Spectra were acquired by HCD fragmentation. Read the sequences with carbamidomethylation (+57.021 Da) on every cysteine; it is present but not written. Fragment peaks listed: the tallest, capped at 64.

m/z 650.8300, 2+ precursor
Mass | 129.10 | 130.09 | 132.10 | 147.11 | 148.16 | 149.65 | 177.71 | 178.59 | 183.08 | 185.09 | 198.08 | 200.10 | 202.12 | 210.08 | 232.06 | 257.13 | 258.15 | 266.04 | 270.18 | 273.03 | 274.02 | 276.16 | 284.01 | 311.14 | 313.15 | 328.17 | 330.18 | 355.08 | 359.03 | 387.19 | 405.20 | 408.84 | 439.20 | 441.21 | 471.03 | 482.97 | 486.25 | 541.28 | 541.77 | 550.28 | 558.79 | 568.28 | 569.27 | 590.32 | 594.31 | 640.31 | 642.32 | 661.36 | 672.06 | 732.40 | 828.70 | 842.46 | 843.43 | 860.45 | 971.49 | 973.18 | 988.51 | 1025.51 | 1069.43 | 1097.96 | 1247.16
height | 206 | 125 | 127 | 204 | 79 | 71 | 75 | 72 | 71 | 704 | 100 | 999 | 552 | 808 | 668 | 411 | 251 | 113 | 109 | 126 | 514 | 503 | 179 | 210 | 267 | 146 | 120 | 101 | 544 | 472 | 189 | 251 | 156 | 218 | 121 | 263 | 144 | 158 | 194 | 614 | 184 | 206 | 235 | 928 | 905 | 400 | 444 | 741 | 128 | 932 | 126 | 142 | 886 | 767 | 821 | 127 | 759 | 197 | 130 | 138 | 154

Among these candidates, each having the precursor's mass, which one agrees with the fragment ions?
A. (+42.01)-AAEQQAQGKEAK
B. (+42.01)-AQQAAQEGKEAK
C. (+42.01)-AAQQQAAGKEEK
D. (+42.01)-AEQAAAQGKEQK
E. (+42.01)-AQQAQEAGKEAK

C, namely (+42.01)-AAQQQAAGKEEK. b and y ions matched to peaks: 4 for A, 6 for B, 16 for C, 2 for D and 6 for E.

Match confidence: 99%
Annotated peaks:
129.10 y1-18
130.09 y1-17
147.11 y1
185.09 b2
200.10 internal-AQ
257.13 internal-QQ
258.15 y2-18
276.16 y2
313.15 b3
328.17 internal-AQQ
387.19 y3-18
405.20 y3
441.21 b4
486.25 y9-17^2+
541.28 a5
550.28 y10-17^2+
558.79 y10^2+
569.27 b5
590.32 y5
594.31 y11^2+
640.31 b6
642.32 precursor-17^2+
661.36 y6
732.40 y7
843.43 y8-17
860.45 y8
971.49 y9-17
988.51 y9
1025.51 b10